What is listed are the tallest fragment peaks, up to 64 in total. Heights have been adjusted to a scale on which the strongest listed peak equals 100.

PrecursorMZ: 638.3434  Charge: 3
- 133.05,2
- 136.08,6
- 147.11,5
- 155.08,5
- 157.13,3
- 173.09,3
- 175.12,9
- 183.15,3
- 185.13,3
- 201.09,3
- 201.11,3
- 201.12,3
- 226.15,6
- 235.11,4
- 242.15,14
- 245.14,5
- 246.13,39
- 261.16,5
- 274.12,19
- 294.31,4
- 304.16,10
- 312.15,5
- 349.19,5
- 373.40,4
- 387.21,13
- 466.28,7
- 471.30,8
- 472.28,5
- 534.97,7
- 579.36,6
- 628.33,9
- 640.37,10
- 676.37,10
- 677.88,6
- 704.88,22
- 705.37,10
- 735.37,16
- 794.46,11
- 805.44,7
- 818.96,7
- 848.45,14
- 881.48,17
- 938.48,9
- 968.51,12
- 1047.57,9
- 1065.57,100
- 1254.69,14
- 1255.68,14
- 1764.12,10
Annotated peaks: y1 at 175.12 | y3 at 466.28 | y4 at 579.36 | y6 at 794.46 | y7 at 881.48 | y8 at 968.51 | y9 at 1065.57 | b6 at 735.37 | b7 at 848.45 | y9-18 at 1047.57 | imm(Y) at 136.08
Top candidate: KYESLNLPSSSQIYKR (prob. 99%)
Modified residues: none; Precursor mass error: +1.5 ppm; Explained intensity: 40%; Bonds covered: 8 of 15; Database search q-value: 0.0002; Source protein: Uncharacterized protein (CAALFM_CR09810WA, A0A1D8PU26); Position in protein: 75-90

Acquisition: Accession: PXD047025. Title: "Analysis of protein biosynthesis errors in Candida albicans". Derived from Candida albicans. Enzymatic digestion was performed using trypsin. Measured on Q Exactive.